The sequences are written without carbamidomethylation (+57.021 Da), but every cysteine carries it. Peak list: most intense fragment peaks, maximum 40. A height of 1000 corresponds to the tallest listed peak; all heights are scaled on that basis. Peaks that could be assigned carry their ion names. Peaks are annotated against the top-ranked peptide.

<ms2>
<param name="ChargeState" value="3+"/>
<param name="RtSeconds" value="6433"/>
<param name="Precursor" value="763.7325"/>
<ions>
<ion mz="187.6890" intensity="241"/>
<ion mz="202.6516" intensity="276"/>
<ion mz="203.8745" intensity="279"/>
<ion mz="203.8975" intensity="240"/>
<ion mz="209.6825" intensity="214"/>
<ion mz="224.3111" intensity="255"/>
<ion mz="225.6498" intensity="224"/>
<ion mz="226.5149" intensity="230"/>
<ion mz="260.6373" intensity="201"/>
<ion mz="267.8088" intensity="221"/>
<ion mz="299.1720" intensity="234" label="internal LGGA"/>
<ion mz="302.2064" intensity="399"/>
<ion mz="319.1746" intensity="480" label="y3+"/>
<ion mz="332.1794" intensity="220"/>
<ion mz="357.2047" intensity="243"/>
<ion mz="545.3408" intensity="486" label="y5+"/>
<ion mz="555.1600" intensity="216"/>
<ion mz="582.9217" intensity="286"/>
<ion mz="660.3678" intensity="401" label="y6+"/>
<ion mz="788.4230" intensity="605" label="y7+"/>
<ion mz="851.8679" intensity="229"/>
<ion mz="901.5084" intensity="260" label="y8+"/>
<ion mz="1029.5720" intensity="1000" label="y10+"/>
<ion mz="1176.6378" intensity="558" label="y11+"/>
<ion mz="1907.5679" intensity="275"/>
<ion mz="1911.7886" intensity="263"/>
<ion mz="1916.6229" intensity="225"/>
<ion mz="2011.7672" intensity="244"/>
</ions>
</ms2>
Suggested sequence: ANCVAWLGGAIFGALQDILGSR - 90%
Molecular formula: C102H161N29O29S; Theoretical neutral mass: 2288.1736 Da; Precursor mass error: +0.9 ppm; Intensity explained: 45%; Cleavages seen: 7 of 21; Protein's organism: Homo sapiens; Stretches of unproven order: A1-I11, G13-A14, G20-R22

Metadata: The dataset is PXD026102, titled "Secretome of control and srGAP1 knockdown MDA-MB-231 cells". The sample was obtained from Homo sapiens. Sample details: strain: MDA-MB-231; material: conditioned medium (secretome); health: breast cancer; time: 48 h conditioning. Digested with trypsin. The data come from Q Exactive HF.